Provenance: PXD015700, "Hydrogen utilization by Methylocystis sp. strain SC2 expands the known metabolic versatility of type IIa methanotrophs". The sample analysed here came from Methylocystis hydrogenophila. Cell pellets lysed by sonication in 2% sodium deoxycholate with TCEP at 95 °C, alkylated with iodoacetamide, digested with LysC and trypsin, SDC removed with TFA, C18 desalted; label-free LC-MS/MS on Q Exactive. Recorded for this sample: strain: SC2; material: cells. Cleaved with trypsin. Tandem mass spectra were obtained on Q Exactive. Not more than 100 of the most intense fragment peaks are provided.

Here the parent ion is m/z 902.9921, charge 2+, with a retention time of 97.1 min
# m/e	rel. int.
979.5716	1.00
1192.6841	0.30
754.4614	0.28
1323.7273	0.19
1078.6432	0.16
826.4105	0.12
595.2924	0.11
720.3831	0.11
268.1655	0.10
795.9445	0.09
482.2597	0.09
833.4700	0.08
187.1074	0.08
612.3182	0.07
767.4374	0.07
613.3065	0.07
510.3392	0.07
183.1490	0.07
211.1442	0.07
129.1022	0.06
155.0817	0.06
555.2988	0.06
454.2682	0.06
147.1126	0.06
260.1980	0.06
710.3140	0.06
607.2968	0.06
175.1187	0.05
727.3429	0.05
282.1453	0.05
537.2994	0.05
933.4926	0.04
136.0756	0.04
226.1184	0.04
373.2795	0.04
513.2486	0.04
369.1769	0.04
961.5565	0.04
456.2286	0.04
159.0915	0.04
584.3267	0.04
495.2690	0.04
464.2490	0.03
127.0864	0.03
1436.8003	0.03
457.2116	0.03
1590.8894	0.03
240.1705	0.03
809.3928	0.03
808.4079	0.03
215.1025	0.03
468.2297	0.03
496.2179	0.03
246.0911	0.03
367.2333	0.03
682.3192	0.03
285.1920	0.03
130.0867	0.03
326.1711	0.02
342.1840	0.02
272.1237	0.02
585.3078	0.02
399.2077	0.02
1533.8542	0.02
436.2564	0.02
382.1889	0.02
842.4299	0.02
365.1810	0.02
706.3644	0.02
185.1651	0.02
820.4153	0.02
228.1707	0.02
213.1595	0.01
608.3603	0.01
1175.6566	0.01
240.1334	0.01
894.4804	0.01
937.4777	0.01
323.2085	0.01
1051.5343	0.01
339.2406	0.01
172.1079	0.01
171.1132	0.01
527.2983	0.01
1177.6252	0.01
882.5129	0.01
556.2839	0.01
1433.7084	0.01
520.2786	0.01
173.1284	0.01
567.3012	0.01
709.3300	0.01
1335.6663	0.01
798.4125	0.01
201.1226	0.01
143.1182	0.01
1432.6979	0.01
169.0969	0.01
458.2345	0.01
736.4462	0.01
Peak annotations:
- GP-CO internal, 127.0864
- y1-H2O, 129.1022
- y1-NH3, 130.0867
- y1, 147.1126
- GP internal, 155.0817
- PL-CO internal, 183.1490
- a2, 187.1074
- PL internal, 211.1442
- b2, 215.1025
- PQ internal, 226.1184
- MN internal, 246.0911
- y2, 260.1980
- GPL internal, 268.1655
- b3, 272.1237
- PLM internal, 342.1840
- VGPL internal, 367.2333
- b4, 369.1769
- y3, 373.2795
- PFH internal, 382.1889
- GPLM internal, 399.2077
- a5, 454.2682
- PLMN internal, 456.2286
- b5-H2O, 464.2490
- b5, 482.2597
- PFHI internal, 495.2690
- y4, 510.3392
- PLMNV internal, 555.2988
- a6, 585.3078
- b6-H2O, 595.2924
- PQPFH internal, 607.2968
- b6, 613.3065
- b7-H2O, 709.3300
- b7-NH3, 710.3140
- PQPFHI internal, 720.3831
- b7, 727.3429
- y6, 754.4614
- y13²⁺, 767.4374
- y14²⁺, 795.9445
- a8, 798.4125
- b8-H2O, 808.4079
- b8-NH3, 809.3928
- b8, 826.4105
- y7, 882.5129
- precursor-NH3²⁺, 894.4804
- y8, 979.5716
- b10, 1051.5343
- y9, 1078.6432
- y10-NH3, 1175.6566
- y10, 1192.6841
- y11, 1323.7273
- b13, 1432.6979
- b13 13C, 1433.7084
- y12, 1436.8003
- y13, 1533.8542
- y14, 1590.8894
Best hit: DVGPLMNVPQPFHILK
ID confidence: secure
Other possibilities: -
Monoisotopic mass: 1803.9706 Da
Precursor error: -0.5 ppm
Matched intensity: 79%
Bonds covered: 13 of 15
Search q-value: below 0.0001
Neutral mass: 1803.970 Da